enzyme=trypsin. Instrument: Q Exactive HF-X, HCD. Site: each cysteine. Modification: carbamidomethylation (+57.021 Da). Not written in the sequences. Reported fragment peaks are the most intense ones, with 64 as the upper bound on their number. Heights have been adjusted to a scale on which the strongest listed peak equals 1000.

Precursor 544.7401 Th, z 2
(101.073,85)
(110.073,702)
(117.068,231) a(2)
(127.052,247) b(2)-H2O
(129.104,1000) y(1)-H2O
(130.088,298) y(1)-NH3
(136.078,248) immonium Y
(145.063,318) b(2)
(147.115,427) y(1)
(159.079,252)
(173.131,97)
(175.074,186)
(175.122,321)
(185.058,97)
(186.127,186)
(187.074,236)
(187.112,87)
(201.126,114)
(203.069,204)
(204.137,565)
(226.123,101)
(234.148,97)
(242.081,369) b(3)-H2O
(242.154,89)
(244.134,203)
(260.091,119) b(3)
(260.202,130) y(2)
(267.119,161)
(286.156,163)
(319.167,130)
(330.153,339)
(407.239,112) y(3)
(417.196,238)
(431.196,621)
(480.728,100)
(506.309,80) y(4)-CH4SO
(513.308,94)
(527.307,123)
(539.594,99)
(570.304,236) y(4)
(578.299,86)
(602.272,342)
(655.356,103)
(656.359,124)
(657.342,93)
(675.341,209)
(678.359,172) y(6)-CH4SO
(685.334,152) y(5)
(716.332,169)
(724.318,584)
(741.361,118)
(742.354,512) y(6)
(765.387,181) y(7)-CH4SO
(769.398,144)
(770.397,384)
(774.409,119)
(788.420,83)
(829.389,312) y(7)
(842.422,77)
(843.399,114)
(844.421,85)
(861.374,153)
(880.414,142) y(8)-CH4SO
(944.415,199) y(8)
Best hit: GSDSGDYM[Oxidation]LK (confident)
Mods: oxidation on M8
Elemental formula: C44H69N11O19S
Error: +15.1 ppm
Backbone bonds with an ion: 8 of 9
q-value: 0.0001
Source protein: Putative aldehyde dehydrogenase AldA (BTBSAS_90104, A0A1D2JTI4)
Position in protein: 210-219
Observed mass: 1087.466 Da
Residues the ladder does not order: G1-S2